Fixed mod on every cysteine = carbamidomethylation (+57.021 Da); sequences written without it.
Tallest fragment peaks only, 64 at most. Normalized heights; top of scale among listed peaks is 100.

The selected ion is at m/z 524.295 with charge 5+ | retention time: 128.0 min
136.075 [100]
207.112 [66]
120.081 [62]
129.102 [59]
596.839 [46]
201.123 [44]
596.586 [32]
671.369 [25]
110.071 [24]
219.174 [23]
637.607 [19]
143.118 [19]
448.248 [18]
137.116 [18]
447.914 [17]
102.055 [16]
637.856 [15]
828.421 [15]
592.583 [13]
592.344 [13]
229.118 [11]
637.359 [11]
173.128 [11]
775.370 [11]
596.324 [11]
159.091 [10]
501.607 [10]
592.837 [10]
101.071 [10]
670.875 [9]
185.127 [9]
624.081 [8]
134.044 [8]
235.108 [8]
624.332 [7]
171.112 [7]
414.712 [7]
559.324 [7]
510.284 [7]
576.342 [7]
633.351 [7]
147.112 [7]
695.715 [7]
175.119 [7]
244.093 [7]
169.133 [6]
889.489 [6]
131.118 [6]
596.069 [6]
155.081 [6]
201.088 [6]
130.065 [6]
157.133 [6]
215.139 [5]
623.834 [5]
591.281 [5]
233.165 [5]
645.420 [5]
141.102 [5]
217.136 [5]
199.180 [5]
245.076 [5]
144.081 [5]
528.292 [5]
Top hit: AYGLKSGLKKQELLEALTKHFQD
Certainty: weak, 60%
Not ruled out: -
Interpreted peaks: 101.07: immonium Q; 102.06: immonium E; 110.07: immonium H; 120.08: immonium F; 134.04: y1; 136.08: immonium Y; 207.11: a2; 235.11: b2; 244.09: y2-H2O; 245.08: y2-NH3; 695.72: y18^3; 775.37: y6

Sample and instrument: In terms of species, the sample is from Homo sapiens. How were the ions fragmented? By HCD.